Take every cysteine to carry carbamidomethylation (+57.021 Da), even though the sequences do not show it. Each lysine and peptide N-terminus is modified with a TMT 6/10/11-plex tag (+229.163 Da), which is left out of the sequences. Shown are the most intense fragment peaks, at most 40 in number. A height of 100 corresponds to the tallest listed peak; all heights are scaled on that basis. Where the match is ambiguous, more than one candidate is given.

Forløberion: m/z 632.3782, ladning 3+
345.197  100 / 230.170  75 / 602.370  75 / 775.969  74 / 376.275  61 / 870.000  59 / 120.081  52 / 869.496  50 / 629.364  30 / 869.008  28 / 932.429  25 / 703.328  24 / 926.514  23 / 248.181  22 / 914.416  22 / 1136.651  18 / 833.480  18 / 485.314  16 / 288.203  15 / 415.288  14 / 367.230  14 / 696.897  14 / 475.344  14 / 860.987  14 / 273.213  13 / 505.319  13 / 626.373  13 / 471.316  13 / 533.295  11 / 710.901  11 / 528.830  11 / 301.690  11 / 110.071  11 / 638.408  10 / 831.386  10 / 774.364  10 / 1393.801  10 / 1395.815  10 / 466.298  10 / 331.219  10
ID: N(+0.98)GKPISSNYVK (0.99)
Matched intensity: 44%
Cleavages seen: 7 of 10
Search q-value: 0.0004
Observed mass: 1894.113 Da
Order not shown by the fragments: G2-K3, P4-I5, S7-N8
Annotated peaks:
345.197: b(1)
230.170: cleaved tag
775.969: y(10)++
376.275: y(1)
629.364: b(8)++
926.514: y(6)
1136.651: y(8)
485.314: b(5)++
475.344: y(2)
626.373: p-H2O+++
710.901: b(9)++
528.830: b(6)++
638.408: y(3)

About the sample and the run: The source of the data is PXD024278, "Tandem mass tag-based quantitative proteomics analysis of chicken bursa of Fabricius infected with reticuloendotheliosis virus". Source organism: Gallus gallus. Sample details: strain: specific-pathogen-free chicken; material: bursa of Fabricius; fraction: 8. The digesting enzyme was trypsin. Run on Q Exactive Plus, fragmented with HCD.